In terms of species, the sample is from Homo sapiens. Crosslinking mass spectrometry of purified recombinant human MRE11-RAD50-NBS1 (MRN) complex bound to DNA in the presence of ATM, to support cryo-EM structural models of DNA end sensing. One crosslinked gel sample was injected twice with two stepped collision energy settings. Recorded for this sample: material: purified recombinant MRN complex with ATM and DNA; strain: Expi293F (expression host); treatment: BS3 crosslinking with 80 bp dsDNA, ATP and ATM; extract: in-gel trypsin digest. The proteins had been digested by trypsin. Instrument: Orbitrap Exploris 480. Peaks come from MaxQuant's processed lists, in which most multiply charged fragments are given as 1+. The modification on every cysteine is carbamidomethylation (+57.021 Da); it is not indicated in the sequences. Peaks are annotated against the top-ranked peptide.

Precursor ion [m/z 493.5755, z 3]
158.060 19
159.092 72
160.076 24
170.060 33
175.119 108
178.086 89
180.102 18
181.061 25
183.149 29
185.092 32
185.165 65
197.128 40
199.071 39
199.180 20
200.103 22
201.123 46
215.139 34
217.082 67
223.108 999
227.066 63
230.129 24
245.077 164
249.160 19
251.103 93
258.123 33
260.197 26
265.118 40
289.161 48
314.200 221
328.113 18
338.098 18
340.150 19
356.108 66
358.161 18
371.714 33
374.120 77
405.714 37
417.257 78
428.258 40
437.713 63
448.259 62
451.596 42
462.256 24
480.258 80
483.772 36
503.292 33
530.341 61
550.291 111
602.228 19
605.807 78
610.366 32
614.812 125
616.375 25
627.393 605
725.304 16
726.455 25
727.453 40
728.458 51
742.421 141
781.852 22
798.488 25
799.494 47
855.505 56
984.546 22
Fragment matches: 175.119 y1, 289.161 y2, 417.257 y3, 530.341 y4, 627.393 y5, 314.200 y5++, 742.421 y6, 371.714 y6++, 855.505 y7, 428.258 y7++, 984.546 y8, 550.291 y9++, 614.812 y10++, 251.103 b2, 610.366 y5-NH3, 483.772 y8-H2O++, 605.807 y10-H2O++, 223.108 a2, 217.082 int. EN(+0.98)-CO, 227.066 int. EN(+0.98)-H2O, 245.077 int. EN(+0.98), 340.150 int. N(+0.98)EL-H2O, 356.108 int. EN(+0.98)E-H2O, 358.161 int. N(+0.98)EL, 374.120 int. EN(+0.98)E
Ranking:
* SYEN(+0.98)ELDPLKNR | 0.99
PTMs: deamidation on N4
Explained intensity: 71%
Bonds covered: 10 of 11
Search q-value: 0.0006
Species: Homo sapiens
Stretches of unproven order: S1-Y2